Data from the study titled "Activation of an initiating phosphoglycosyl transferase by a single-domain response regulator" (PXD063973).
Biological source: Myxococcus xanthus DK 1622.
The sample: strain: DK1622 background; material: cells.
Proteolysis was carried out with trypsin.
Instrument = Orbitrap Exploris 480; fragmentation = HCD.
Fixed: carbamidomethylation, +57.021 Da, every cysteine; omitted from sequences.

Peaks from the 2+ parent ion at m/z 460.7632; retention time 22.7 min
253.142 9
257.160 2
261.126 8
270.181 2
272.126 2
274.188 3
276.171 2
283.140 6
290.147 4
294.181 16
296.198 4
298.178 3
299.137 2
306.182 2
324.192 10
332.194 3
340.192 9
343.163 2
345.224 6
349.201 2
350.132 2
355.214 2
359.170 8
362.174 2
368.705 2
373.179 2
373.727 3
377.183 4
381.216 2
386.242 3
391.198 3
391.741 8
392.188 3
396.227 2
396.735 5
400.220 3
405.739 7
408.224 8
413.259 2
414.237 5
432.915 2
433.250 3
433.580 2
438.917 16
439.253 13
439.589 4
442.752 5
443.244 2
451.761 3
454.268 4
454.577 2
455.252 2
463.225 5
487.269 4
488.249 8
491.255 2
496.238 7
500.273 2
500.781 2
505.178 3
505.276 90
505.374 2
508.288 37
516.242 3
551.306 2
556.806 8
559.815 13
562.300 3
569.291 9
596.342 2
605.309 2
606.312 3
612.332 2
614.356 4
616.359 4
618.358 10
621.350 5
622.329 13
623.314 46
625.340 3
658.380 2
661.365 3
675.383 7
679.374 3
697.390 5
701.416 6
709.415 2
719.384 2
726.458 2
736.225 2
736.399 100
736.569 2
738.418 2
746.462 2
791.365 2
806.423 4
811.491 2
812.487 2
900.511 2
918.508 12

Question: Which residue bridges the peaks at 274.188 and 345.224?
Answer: The spacing comes out at 71.036. That corresponds to alanine (A), residue mass 71.037.

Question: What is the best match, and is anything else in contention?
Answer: AILDYAVR - 98%

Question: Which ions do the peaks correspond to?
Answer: 274.188: y2, 345.224: y3, 508.288: y4, 623.314: y5, 736.399: y6, 368.705: y6^2+, 257.160: y2-NH3, 605.309: y5-H2O, 451.761: precursor-H2O^2+, 350.132: int(DYA)
Likely interfering peptide: M[+15.9949]LTVGDKIPNFK, 3+, precursor 460.25. Ions: 261.126: b2, 294.181: y2, 362.174: b3, 408.224: y3, 505.276: y4, 618.358: y5, 918.508: y8